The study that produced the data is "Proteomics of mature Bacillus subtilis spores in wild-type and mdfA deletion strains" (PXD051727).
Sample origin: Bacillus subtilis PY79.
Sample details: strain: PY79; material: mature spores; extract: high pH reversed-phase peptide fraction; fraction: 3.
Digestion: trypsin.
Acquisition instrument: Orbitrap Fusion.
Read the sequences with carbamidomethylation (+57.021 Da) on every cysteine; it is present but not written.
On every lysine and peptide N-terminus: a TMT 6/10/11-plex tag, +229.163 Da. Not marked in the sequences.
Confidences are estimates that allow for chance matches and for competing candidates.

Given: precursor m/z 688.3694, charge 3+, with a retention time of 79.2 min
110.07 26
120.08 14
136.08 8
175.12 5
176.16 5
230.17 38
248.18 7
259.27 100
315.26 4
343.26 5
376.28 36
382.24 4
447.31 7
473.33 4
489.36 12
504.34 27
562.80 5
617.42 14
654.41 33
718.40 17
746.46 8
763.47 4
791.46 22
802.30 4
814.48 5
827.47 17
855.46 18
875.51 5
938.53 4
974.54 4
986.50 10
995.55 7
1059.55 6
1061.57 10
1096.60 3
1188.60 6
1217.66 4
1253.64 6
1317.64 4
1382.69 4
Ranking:
#1 LM[+15.9949]LDHFGEEELGAK [high]
Calculated mass: 2062.0811 Da | Precursor error: +2.6 ppm | Bond coverage: 11 of 13 | From protein: Probable tartrate dehydrogenase/decarboxylase (ycsA, P42958) | Organism: Bacillus subtilis | Observed mass: 2062.086 Da
Peak labels:
110.07 26 immonium H
120.08 14 immonium F
136.08 8 n/a
175.12 5 n/a
176.16 5 n/a
230.17 38 cleaved tag
248.18 7 n/a
259.27 100 n/a
315.26 4 a1+
343.26 5 b1+
376.28 36 y1+
382.24 4 n/a
447.31 7 y2+
473.33 4 n/a
489.36 12 n/a
504.34 27 y3+
562.80 5 n/a
617.42 14 y4+
654.41 33 b4-CH4SO+
718.40 17 b4+
746.46 8 y5+
763.47 4 n/a
791.46 22 b5-CH4SO+
802.30 4 n/a
814.48 5 n/a
827.47 17 a5+
855.46 18 b5+
875.51 5 y6+
938.53 4 b6-CH4SO+
974.54 4 n/a
986.50 10 n/a
995.55 7 b7-CH4SO+
1059.55 6 b7+
1061.57 10 y8+
1096.60 3 n/a
1188.60 6 b8+
1217.66 4 n/a
1253.64 6 b9-CH4SO+
1317.64 4 b9+
1382.69 4 b10-CH4SO+